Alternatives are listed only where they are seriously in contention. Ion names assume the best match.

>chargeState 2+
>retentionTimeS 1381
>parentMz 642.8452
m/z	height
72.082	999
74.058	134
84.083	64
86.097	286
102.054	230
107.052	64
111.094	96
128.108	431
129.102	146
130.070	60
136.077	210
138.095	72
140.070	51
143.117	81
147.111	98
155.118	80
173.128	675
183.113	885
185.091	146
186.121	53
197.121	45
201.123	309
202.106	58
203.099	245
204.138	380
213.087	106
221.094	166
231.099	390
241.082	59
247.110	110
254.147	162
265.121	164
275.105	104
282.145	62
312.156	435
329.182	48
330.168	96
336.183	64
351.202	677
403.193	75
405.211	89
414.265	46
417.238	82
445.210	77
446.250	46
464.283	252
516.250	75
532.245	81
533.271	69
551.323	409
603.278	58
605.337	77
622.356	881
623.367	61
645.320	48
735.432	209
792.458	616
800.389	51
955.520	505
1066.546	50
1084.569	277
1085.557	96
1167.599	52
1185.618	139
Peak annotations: y1 147.11 | y2 204.14 | y3 351.20 | y4 464.28 | y5 551.32 | y6 622.36 | y7 735.43 | y8 792.46 | y9 955.52 | y10 1084.57 | y11 1185.62 | b2 201.12 | b3 330.17 | y1-H2O 129.10 | y2-H2O 186.12 | y6-NH3 605.34 | y10-H2O 1066.55 | y11-H2O 1167.60 | b2-H2O 183.11 | b3-H2O 312.16 | b5-H2O 532.25 | b6-H2O 645.32 | a2 173.13 | int(TE-CO) 203.10 | int(TE-H2O) 213.09 | int(YG) 221.09 | int(TE) 231.10 | int(GIAS) 329.18 | int(YGIA) 405.21 | Imm-V 72.08 | Imm-T 74.06 | Imm-K-NH3 84.08 | Imm-L/I 86.10 | Imm-E 102.05 | Imm-Y 136.08 | y6 isotope 623.37 | y10 isotope 1085.56
Likeliest peptide: VTEYGIASLFGK, probability 99%
Modifications: none | Calculated monoisotopic mass: 1283.6762 Da | Bonds covered: 11 of 11 | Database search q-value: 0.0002 | Species: Apis mellifera | Precursor neutral mass: 1283.676 Da | Order not fixed by the main ion series: none

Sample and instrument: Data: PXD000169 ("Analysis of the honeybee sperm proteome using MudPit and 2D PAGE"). Derived from Apis mellifera. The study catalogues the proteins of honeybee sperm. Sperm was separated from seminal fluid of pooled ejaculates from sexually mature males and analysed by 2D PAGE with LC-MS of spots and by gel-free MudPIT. Sample conditions: material: sperm; time: adult male, 2-3 weeks after emergence; method: MudPIT, strong cation exchange then C18, Agilent QTOF. The digesting enzyme was trypsin.